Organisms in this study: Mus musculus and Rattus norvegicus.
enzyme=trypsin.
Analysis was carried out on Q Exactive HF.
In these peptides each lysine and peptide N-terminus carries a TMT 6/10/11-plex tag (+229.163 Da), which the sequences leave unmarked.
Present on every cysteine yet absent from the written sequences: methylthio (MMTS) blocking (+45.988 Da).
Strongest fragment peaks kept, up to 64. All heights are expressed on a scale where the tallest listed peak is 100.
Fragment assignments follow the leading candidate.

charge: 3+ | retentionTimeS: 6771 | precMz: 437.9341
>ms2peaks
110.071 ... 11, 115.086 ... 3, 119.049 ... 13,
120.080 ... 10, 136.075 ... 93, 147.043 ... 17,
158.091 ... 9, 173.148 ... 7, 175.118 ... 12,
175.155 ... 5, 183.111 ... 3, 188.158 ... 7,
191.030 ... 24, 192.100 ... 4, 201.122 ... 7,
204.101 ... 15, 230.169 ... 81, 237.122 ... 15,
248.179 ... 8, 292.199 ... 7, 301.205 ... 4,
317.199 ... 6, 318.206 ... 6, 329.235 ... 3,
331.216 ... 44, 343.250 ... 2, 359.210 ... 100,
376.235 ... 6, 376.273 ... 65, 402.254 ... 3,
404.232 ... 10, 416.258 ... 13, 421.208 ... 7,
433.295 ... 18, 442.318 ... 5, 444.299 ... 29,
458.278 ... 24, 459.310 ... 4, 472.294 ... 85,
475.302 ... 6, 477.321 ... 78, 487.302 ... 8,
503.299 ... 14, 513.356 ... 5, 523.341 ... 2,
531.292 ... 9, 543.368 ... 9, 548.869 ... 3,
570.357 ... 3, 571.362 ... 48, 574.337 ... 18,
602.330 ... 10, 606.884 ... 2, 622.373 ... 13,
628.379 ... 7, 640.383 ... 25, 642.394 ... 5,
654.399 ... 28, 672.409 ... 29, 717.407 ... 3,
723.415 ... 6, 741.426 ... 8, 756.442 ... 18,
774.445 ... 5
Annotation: 376.273: y(1) | 477.321: y(2) | 640.383: y(3) | 741.426: y(4) | 359.210: b(1) | 472.294: b(2) | 571.362: b(3) | 672.409: b(4) | 459.310: y(2)-H2O | 622.373: y(3)-H2O | 723.415: y(4)-H2O | 654.399: b(4)-H2O | 331.216: a(1) | 444.299: a(2) | 543.368: a(3) | 183.111: VT-H2O internal | 201.122: VT internal | 136.075: Y immonium | 230.169: whole tag
Proposed sequence: EIVTYTK
Certainty: 99%
PTMs: only the fixed ones
Precursor error: -3.6 ppm
Matched intensity: 66%
Bond coverage: 6 of 6
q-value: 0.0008